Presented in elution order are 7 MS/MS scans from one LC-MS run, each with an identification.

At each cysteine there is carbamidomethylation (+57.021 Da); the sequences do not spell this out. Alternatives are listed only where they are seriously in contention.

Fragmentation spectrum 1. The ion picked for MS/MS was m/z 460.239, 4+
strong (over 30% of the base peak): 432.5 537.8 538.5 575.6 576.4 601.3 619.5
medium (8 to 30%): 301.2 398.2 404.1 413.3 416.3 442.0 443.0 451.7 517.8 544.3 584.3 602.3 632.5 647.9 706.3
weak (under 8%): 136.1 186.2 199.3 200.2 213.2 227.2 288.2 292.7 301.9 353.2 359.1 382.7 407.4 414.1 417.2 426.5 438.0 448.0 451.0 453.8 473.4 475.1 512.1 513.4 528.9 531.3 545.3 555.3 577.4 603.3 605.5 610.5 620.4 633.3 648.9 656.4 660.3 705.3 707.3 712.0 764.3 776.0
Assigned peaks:
m/z 288.2: y2
m/z 544.3: y4
m/z 601.3: y5
m/z 301.2: y5^2
m/z 764.3: y6
m/z 575.6: y15^3
m/z 227.2: b2
m/z 537.8: b10^2
m/z 619.5: b11^2
m/z 413.3: b11^3
m/z 647.9: b12^2
m/z 432.5: b12^3
m/z 712.0: b13^2
m/z 776.0: b14^2
m/z 517.8: b14^3
m/z 398.2: y3-18
m/z 416.3: y3 or b8^2
m/z 584.3: b5-18 or y5-17
m/z 136.1: imm. Y
m/z 545.3: y4+i
Peptide call: ILHHTTGANEYGQQLR (0.99)
Share of listed intensity explained: 54%
From protein: pyruvate decarboxylase (CHLRE_03g165700v5, A0A2K3DWR0)
Location: 118-133

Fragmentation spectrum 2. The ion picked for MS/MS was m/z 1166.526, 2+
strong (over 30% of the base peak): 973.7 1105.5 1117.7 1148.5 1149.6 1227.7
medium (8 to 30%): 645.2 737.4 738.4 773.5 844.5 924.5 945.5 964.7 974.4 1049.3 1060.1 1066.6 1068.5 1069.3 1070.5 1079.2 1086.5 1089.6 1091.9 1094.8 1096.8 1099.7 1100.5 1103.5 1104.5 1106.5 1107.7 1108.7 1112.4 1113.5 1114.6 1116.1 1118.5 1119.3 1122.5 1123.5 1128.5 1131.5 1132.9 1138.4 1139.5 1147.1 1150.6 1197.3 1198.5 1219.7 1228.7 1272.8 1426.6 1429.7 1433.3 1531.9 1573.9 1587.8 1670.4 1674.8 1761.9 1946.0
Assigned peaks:
m/z 645.2: y7
m/z 773.5: y8
m/z 844.5: y9
m/z 945.5: y10
m/z 1113.5: y12
m/z 1227.7: y14
m/z 1429.7: y16
m/z 1587.8: y18
m/z 1674.8: y19
m/z 1761.9: y20
m/z 1946.0: y22
m/z 973.7: y22^2
m/z 1094.8: y26^2
m/z 1105.5: b14
m/z 1106.5: b14+i
m/z 1114.6: y12+i
m/z 1228.7: y14+i
Peptide call: SGGGGAPSSSGTSDGGPATAQAAADAAR (0.90)
Share of listed intensity explained: 33%
From protein: Cytochrome P450 (CHLRE_08g384000v5, A0A2K3DI95)
Location: 1422-1449

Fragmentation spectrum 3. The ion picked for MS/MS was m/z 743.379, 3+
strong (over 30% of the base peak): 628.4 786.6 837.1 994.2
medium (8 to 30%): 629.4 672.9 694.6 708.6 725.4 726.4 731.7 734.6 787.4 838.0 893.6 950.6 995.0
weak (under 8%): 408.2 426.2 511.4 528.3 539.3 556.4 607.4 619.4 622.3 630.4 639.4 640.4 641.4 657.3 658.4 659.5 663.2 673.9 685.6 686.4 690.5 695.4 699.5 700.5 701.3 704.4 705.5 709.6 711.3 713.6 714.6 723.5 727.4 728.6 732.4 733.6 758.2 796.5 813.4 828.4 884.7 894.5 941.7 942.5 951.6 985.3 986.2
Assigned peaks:
m/z 704.4: y6
m/z 672.9: y12^2
m/z 708.6: y13^2
m/z 786.6: y15^2
m/z 837.1: y16^2
m/z 893.6: y17^2
m/z 950.6: y18^2
m/z 994.2: y19^2
m/z 556.4: b6
m/z 657.3: b7
m/z 813.4: b9
m/z 658.4: b7+i
Peptide call: AGISNLTGVAGNQNVQGEDQKK (0.90)
Share of listed intensity explained: 41%
From protein: fructose-bisphosphatase (CHLRE_12g510650v5, A8IKQ0)
Location: 119-140

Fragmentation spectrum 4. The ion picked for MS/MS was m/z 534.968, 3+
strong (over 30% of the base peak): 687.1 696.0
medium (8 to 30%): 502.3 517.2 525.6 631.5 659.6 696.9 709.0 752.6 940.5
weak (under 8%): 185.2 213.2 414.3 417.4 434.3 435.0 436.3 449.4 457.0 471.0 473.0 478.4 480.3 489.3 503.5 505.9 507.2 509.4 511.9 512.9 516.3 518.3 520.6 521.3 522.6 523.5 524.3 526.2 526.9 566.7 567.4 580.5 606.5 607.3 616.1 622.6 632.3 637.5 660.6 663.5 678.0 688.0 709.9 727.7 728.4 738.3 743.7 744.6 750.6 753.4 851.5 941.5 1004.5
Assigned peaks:
m/z 517.2: y4
m/z 1004.5: y8
m/z 631.5: y10^2
m/z 696.0: y11^2
m/z 752.6: y12^2
m/z 502.3: y12^3
m/z 213.2: b2
m/z 687.1: y11-18^2
m/z 185.2: a2
m/z 518.3: y4+i
Peptide call: VLEEKPGFWELKK (0.99)
Share of listed intensity explained: 47%
From protein: Peptidase M16C associated domain-containing protein (CHLRE_01g020918v5, A0A2K3E651)
Location: 1074-1086

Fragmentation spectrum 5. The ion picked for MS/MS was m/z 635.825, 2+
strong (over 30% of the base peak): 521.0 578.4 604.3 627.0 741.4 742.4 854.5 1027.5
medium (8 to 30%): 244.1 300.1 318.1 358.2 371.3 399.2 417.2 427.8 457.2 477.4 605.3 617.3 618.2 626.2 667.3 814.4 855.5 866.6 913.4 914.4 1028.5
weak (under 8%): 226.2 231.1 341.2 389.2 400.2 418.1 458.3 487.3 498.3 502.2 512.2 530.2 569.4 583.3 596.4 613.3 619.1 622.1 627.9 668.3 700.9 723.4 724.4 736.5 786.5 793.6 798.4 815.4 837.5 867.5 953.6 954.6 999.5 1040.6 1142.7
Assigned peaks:
m/z 244.1: y2
m/z 358.2: y3
m/z 457.2: y4
m/z 604.3: y5
m/z 741.4: y6
m/z 371.3: y6^2
m/z 854.5: y7
m/z 427.8: y7^2
m/z 953.6: y8
m/z 477.4: y8^2
m/z 1040.6: y9
m/z 521.0: y9^2
m/z 578.4: y10^2
m/z 231.1: b2
m/z 318.1: b3
m/z 417.2: b4
m/z 530.2: b5
m/z 667.3: b6
m/z 814.4: b7
m/z 913.4: b8
m/z 1027.5: b9
m/z 341.2: y3-17
m/z 723.4: y6-18
m/z 837.5: y7-17
m/z 300.1: b3-18
m/z 399.2: b4-18
m/z 512.2: b5-18
m/z 389.2: a4
m/z 786.5: a7
m/z 999.5: a9
m/z 627.0: parent-18^2
m/z 400.2: b4-18+i
m/z 418.1: b4+i
m/z 458.3: y4+i
m/z 605.3: y5+i
m/z 668.3: b6+i
m/z 742.4: y6+i
m/z 815.4: b7+i
m/z 855.5: y7+i
m/z 914.4: b8+i
m/z 954.6: y8+i
m/z 1028.5: b9+i
Peptide call: DDSVIHFVNPK (0.99)
Share of listed intensity explained: 87%
From protein: Nascent polypeptide-associated complex subunit beta (CHLRE_03g213537v5, A8JBX6)
Location: 62-72

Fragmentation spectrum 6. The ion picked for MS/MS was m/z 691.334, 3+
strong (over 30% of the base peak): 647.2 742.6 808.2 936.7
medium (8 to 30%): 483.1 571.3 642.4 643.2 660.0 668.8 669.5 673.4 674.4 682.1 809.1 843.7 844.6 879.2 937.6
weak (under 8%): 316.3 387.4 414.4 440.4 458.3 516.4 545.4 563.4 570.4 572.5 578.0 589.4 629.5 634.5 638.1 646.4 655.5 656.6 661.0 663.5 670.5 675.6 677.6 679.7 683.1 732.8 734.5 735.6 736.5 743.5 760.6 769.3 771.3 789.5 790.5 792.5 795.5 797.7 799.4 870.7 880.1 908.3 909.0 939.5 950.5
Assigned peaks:
m/z 483.1: y7^2
m/z 642.4: y10^2
m/z 742.6: y12^2
m/z 808.2: y13^2
m/z 843.7: y14^2
m/z 879.2: y15^2
m/z 936.7: y16^2
m/z 316.3: b3
m/z 458.3: b5
m/z 589.4: b6
m/z 789.5: b8
m/z 669.5: y5-18
m/z 571.3: b6-18
m/z 670.5: y5-18+i
m/z 790.5: b8+i
Peptide call: SLDAAMLSGFDNYDQIRR (0.90)
Share of listed intensity explained: 42%
From protein: PDZ domain-containing protein (CHLRE_01g031100v5, A0A2K3E6S5)
Location: 272-289

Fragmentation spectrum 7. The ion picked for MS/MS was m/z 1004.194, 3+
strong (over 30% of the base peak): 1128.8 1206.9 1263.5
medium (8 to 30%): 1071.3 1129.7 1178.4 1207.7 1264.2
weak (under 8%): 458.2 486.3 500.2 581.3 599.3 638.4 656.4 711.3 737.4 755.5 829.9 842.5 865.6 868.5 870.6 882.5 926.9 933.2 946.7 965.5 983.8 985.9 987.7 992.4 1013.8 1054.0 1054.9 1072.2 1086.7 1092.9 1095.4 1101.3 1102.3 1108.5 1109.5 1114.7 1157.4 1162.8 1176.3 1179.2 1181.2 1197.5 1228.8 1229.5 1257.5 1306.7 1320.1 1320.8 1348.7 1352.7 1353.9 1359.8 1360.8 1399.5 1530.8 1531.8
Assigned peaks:
m/z 868.5: y8
m/z 1086.7: y10
m/z 1530.8: y14
m/z 1071.3: y21^2
m/z 1128.8: y22^2
m/z 1178.4: y23^2
m/z 1206.9: y24^2
m/z 1263.5: y25^2
m/z 1320.1: y26^2
m/z 486.3: b5
m/z 599.3: b6
m/z 656.4: b7
m/z 755.5: b8
m/z 870.6: b9
m/z 1353.9: b27^2
m/z 1531.8: y14+i
Peptide call: VDTGILGVDPATAAAKPYIASMGIYVMSAK (0.99)
Share of listed intensity explained: 66%
From protein: Glucose-1-phosphate adenylyltransferase (STA6, Q9LLL6)
Location: 273-302

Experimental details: Taxonomy: Chlamydomonas reinhardtii. Conditions of this sample: run type: fraction series; material: whole cells; fraction: 50. Enzymatic digestion was performed using trypsin. The data were collected using CID fragmentation. Fragments were measured at unit resolution, so match them within 0.5 m/z.